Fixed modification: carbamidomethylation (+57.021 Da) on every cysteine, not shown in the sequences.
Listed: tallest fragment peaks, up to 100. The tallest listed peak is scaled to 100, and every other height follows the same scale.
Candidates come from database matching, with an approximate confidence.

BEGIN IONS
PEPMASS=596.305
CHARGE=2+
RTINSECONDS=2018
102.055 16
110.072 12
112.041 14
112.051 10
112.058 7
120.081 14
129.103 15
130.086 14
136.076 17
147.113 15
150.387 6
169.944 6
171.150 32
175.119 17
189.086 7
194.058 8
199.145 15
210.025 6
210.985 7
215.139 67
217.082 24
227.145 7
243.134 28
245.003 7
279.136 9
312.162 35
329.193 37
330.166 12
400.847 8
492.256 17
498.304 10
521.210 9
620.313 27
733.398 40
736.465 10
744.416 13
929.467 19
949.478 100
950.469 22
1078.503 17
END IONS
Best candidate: IESELQYPGR
Certainty: 99%
Also possible: none found
Modified residues: none; Intensity explained: 54%; Backbone bonds with an ion: 7 of 9; Source protein: Ribonuclease Y (rny, S6A3K1); Neutral mass: 1190.595 Da
Ion assignments: {"102.055": "imm(E)", "136.076": "imm(Y)", "175.119": "y1", "189.086": "internal ES-CO", "215.139": "a2", "217.082": "internal ES", "243.134": "b2", "329.193": "y3", "330.166": "b3", "492.256": "y4", "620.313": "y5", "733.398": "y6", "949.478": "y8"}

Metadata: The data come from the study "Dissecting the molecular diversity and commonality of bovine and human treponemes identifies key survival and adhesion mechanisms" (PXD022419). Sample conditions: organism: Treponema pedis; material: cell pellet. Enzymatic digestion was performed using trypsin. Measurements were performed with Q Exactive as the instrument.